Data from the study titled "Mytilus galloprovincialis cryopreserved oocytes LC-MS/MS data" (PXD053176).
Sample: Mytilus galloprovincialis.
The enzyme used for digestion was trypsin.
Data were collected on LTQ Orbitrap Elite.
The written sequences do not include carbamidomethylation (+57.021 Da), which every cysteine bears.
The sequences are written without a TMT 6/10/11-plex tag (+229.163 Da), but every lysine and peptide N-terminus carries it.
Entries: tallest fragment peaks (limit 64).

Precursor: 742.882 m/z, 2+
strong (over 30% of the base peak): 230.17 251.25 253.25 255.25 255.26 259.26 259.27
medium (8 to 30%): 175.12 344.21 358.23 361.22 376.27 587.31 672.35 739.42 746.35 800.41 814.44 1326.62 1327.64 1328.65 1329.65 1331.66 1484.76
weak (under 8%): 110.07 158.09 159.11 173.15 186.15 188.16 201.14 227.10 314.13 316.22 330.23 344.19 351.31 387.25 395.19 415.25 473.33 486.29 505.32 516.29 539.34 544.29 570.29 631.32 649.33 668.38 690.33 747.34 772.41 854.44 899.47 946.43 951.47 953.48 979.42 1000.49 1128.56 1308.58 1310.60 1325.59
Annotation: y1 +K (376.27) | y2 +Y (539.34) | y3 +E (668.38) | y4 +A (739.42) | y5 +N(deam) (854.44) | b1 +N (344.21) | b2 +A (415.25) | b3 +E (544.29) | b4 +S (631.32) | b5 +N(deam) (746.35) | b7 +AE (946.43) | a1 (316.22) | a2 (387.25) | a3 (516.29) | prec (1484.76) | whole tag (230.17)
Possible peptides:
1. NAESN(deam)AEYK: 90%
Calculated monoisotopic mass: 1483.7560 Da
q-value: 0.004
Taxon: Mytilus galloprovincialis
Precursor neutral mass: 1483.749 Da